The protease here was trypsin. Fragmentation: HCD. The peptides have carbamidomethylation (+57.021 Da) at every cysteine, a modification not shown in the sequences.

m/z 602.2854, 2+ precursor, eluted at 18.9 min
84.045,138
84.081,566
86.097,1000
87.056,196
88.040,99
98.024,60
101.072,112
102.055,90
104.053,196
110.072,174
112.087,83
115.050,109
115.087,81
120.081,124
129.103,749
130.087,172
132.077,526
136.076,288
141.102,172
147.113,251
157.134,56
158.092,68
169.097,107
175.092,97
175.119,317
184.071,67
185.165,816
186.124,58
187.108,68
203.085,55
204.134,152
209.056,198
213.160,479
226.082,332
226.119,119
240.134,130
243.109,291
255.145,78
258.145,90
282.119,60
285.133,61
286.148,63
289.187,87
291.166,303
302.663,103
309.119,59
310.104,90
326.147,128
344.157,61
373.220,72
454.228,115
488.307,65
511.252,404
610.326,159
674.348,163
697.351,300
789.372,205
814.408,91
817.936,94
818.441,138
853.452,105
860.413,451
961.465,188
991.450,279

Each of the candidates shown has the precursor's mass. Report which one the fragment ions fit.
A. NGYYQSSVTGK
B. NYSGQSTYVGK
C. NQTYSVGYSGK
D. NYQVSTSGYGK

The answer is C, NQTYSVGYSGK. Matched b and y ions by option: 2 for A, 2 for B, 11 for C and 3 for D.

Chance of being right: 0.99
Fragment annotation:
147.113 → y1
204.134 → y2
291.166 → y3
454.228 → y4
511.252 → y5
610.326 → y6
697.351 → y7
860.413 → y8
961.465 → y9
243.109 → b2
344.157 → b3
129.103 → y1-H2O
130.087 → y1-NH3
186.124 → y2-H2O
187.108 → y2-NH3
226.082 → b2-NH3
326.147 → b3-H2O
87.056 → a1
84.045 → Imm-Q-NH3
84.081 → Imm-K-NH3
101.072 → Imm-Q
136.076 → Imm-Y
Probably mixed in: IVMADGEAQAAK (2+, m/z 602.31): b2 213.160, y3 289.187, y7 674.348, y8 789.372, y10 991.450